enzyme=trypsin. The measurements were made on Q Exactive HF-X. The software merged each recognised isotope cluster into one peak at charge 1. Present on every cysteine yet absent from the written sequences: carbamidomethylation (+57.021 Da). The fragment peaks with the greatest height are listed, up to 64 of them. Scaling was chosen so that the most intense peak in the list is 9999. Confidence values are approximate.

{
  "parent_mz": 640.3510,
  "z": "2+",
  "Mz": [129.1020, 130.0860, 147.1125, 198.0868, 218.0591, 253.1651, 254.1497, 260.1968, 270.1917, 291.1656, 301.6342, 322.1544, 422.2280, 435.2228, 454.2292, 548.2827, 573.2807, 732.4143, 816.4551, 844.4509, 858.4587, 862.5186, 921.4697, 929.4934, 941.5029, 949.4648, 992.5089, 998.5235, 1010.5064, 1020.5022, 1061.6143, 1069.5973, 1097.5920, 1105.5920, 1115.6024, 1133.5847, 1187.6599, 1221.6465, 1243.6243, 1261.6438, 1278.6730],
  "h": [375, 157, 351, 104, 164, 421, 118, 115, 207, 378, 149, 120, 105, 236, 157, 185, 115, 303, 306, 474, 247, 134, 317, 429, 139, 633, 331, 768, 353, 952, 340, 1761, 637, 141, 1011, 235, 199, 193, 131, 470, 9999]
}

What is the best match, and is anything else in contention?
IRPLHDGCALK
Estimated probability: 0.99

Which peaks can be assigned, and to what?
147.11 → y1
260.20 → y2
548.28 → y5
1010.51 → y9
270.19 → b2
732.41 → b6
949.46 → b8
1020.50 → b9
1133.58 → b10
129.10 → y1-18
130.09 → y1-17
253.17 → b2-17
921.47 → a8
992.51 → a9
1105.59 → a10

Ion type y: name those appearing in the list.
y1, y2, y5 and y9.